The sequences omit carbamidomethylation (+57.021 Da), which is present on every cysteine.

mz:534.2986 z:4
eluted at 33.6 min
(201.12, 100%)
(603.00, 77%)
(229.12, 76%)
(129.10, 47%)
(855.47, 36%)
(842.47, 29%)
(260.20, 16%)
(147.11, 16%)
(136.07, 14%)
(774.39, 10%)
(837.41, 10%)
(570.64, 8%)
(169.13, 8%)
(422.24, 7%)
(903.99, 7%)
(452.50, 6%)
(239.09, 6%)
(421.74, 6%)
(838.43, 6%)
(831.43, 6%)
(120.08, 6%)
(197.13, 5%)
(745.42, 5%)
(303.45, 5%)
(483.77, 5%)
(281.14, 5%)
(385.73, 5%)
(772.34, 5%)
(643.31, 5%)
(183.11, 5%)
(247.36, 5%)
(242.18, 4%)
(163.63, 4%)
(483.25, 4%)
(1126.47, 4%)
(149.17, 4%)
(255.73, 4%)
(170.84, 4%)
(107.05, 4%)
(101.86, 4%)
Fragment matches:
y1 +K 147.11
y2 +L 260.20
y6 745.42
y7 +P 842.47
y7++ 421.74
y14++ 855.47
y14+++ 570.64
y15++ +P 903.99
y15+++ 603.00
y15++++ 452.50
b2 +DL 229.12
y1-H2O 129.10
y2-H2O 242.18
a2 201.12
VP-CO internal 169.13
VP internal 197.13
imm. Y 136.07
First choice: DLVPPTQHYLKPGWIELK (0.90)
Chemical formula: C102H156N24O26
Explained intensity: 79%
Cleavages seen: 7 of 17
Source protein: Methylcytosine dioxygenase TET2 (TET2, Q6N021)
Precursor neutral mass: 2133.165 Da

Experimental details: organism=Homo sapiens. The study tests whether the deubiquitinase OTUB1 is hydroxylated by the asparagine hydroxylase FIH on N22, and how this affects its interactions and cellular metabolism. FLAG-tagged OTUB1 was immunoprecipitated from HEK293 cells after FIH knockdown or non-targeting siRNA, and in a second experiment wild-type versus N22A OTUB1 interactomes were compared against empty-vector controls. Experimental condition: strain: HEK293; material: cells; extract: anti-FLAG immunoprecipitate; treatment: non-targeting siRNA. Cleaved with trypsin. Method used for fragmentation: HCD.